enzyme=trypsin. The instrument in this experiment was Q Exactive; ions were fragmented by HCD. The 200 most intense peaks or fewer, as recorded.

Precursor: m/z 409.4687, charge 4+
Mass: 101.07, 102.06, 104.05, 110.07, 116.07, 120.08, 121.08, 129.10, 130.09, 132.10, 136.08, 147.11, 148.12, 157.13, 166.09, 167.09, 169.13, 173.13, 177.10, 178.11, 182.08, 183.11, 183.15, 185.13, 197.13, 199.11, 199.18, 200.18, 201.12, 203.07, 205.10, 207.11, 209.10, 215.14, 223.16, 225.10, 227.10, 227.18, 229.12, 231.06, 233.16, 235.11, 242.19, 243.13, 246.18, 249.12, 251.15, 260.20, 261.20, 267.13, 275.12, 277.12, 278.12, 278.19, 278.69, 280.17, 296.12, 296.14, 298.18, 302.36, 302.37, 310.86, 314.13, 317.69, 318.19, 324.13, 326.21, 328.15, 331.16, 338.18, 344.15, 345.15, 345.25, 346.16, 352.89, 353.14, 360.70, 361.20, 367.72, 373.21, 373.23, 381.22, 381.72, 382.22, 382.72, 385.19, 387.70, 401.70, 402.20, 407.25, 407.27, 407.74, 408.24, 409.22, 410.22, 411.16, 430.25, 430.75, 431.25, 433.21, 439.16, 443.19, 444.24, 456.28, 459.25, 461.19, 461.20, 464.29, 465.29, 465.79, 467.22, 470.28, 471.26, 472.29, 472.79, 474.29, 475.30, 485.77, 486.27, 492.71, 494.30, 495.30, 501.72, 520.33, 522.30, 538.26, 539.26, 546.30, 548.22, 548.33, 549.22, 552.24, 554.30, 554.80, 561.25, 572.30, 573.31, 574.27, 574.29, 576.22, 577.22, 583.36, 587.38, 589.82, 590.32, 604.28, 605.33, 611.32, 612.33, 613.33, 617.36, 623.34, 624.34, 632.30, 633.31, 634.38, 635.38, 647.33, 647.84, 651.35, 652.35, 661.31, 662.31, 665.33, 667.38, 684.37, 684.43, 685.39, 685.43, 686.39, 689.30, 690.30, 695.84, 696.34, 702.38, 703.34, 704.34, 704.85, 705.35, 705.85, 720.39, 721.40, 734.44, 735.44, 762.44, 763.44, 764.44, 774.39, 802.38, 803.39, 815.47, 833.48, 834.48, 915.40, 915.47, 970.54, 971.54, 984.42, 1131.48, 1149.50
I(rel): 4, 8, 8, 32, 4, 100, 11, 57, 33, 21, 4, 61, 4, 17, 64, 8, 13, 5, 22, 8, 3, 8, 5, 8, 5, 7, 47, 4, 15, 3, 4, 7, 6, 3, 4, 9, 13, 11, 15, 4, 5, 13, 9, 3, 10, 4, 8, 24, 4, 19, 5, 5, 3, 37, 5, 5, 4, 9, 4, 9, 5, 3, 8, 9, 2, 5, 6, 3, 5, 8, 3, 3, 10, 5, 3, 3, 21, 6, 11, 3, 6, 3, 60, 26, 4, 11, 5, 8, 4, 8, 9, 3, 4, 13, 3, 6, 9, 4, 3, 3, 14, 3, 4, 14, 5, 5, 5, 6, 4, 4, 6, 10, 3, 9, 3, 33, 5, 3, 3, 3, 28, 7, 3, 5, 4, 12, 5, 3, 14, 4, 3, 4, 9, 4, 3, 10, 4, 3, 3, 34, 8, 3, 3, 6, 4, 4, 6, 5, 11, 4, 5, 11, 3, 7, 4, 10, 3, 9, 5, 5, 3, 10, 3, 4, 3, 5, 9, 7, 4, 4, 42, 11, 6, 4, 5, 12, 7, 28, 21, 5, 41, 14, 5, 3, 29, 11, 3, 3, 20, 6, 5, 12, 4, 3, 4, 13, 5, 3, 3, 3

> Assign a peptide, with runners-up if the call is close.
IIDDAHHLPESFIK, 99%

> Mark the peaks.
147.11 y1, 260.20 y2, 407.27 y3, 494.30 y4, 623.34 y5, 720.39 y6, 360.70 y6²⁺, 833.48 y7, 970.54 y8, 485.77 y8²⁺, 554.30 y9²⁺, 589.82 y10²⁺, 647.33 y11²⁺, 704.85 y12²⁺, 227.18 b2, 665.33 b6, 802.38 b7, 401.70 b7²⁺, 915.47 b8, 338.18 b9³⁺, 129.10 y1-H2O, 130.09 y1-NH3, 242.19 y2-H2O, 605.33 y5-H2O, 702.38 y6-H2O, 815.47 y7-H2O, 695.84 y12-H2O²⁺, 199.18 a2, 774.39 a7, 296.12 int PES-H2O, 314.13 int PES, 324.13 int DAH, 344.15 int IDD, 346.16 int AHH, 439.16 int DDAH, 459.25 int AHHL, 461.19 int DAHH, 461.20 int PESF, 574.29 int PESFI, 102.06 immonium E, 110.07 immonium H, 120.08 immonium F, 121.08 immonium F M+1, 148.12 y1 M+1, 200.18 a2 M+1, 261.20 y2 M+1, 361.20 y6²⁺ M+1, 402.20 b7²⁺ M+1, 486.27 y8²⁺ M+1, 495.30 y4 M+1, 554.80 y9²⁺ M+1, 590.32 y10²⁺ M+1, 624.34 y5 M+1, 647.84 y11²⁺ M+1, 696.34 y12-H2O²⁺ M+1, 705.35 y12²⁺ M+1, 705.85 y12²⁺ M+2, 721.40 y6 M+1, 803.39 b7 M+1, 834.48 y7 M+1, 971.54 y8 M+1

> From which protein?
SPOR domain-containing protein (I8Y58_000456, A0AAN5KP18), residues 118 to 131; the same sequence is also encoded elsewhere (other genes: 5).

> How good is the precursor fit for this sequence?
m/z (calc) = 409.4689; error = -0.4 ppm.

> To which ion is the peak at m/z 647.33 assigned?
The ion y11²⁺ gives the peak at m/z 647.33; it corresponds to the last 11 residues (DAHHLPESFIK), charge 2+.

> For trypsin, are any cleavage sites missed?
None.